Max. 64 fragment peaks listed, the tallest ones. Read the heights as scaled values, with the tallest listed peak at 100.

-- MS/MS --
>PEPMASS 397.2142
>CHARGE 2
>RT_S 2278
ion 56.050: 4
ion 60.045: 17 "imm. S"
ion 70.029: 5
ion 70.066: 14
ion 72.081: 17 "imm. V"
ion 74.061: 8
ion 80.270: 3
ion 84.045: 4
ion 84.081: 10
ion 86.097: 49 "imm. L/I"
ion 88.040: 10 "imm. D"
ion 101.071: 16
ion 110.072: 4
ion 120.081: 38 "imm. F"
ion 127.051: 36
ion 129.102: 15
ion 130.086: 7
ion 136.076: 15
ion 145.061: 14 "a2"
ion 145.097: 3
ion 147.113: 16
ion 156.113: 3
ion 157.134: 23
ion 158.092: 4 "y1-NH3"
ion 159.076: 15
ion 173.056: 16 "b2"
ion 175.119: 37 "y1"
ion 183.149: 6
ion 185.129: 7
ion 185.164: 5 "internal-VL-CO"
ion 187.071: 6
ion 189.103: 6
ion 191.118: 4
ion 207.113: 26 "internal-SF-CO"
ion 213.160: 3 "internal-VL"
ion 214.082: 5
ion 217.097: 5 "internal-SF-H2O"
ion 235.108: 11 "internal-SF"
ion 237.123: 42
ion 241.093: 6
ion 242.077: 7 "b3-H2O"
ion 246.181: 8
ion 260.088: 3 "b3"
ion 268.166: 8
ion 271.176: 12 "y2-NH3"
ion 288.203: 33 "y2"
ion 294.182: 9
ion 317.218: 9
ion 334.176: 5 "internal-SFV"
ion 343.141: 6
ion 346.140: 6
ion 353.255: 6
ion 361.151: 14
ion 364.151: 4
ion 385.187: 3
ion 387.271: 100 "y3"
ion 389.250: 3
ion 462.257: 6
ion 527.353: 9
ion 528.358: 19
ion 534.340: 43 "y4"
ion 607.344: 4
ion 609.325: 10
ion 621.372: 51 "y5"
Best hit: GDSFVLR
ID confidence: 0.99
Mass error: +1.1 ppm
Intensity explained: 55%
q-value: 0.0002
Neutral mass: 792.414 Da
Stretches of unproven order: G1-D2

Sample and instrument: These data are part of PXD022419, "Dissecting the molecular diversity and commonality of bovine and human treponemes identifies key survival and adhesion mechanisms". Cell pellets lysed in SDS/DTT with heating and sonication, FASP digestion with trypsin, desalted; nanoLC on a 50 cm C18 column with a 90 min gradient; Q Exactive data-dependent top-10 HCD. Sample conditions: organism: Treponema phagedenis; material: cell pellet. Proteolysis: trypsin. Measurements were performed with Q Exactive as the instrument.